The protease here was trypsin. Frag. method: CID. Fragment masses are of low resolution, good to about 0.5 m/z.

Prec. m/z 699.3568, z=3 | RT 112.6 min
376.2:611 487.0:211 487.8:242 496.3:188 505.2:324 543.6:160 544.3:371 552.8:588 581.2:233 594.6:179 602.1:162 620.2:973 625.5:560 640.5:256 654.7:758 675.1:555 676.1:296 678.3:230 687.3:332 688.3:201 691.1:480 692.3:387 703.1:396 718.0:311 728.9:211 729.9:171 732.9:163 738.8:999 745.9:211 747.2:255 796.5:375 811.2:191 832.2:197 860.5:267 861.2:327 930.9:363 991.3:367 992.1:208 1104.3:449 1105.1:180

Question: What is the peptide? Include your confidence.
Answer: (+229.16)-IAWEDFLGDEADEK(+229.16) [0.99]

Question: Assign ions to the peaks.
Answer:
m/z 376.2: y1
m/z 496.3: b6²⁺ or y7²⁺
m/z 505.2: y2
m/z 543.6: b7-H2O²⁺
m/z 552.8: b7²⁺
m/z 581.2: b8²⁺
m/z 602.1: y3-H2O
m/z 620.2: y3
m/z 691.1: y4
m/z 703.1: b10²⁺
m/z 738.8: b11²⁺
m/z 796.5: b12²⁺
m/z 861.2: b13²⁺
m/z 991.3: b6
m/z 992.1: b6+i
m/z 1104.3: b7
m/z 1105.1: b7+i